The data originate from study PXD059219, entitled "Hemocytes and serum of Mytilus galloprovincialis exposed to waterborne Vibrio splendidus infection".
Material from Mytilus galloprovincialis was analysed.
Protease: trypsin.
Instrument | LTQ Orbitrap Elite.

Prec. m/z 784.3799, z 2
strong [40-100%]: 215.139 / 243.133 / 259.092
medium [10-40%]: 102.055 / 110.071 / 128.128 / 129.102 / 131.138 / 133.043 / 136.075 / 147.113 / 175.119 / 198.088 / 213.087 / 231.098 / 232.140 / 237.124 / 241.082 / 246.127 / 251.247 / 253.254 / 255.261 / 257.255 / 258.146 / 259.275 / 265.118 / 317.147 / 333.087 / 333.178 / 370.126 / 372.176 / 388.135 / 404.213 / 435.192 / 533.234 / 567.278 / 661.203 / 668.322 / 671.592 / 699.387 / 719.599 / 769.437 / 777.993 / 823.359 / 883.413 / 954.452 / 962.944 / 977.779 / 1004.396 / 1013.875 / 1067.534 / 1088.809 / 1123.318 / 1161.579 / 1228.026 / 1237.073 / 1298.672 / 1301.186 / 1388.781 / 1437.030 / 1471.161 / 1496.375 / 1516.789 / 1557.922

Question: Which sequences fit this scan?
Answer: IEEELAGSATYAGEK
Confidence in the match: confident, 99%

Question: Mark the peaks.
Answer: 147.113 [y1], 333.178 [y3], 404.213 [y4], 567.278 [y5], 668.322 [y6], 883.413 [y9], 954.452 [y10], 1067.534 [y11], 243.133 [b2], 372.176 [b3], 129.102 [y1-H2O], 258.146 [y2-H2O], 215.139 [a2], 317.147 [GSAT internal], 370.126 [EEE-H2O internal], 388.135 [EEE internal], 102.055 [Imm-E], 136.075 [Imm-Y]

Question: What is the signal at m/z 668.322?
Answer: m/z: 668.322 | Ion: y6 | Description: the last 6 residues (TYAGEK), charge 1+

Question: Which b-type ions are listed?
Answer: b2 and b3.

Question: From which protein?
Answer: Enolase (MGAL_10B060766, A0A8B6C2P9), residues 414 to 428 (not unique: other genes encoding it, 1).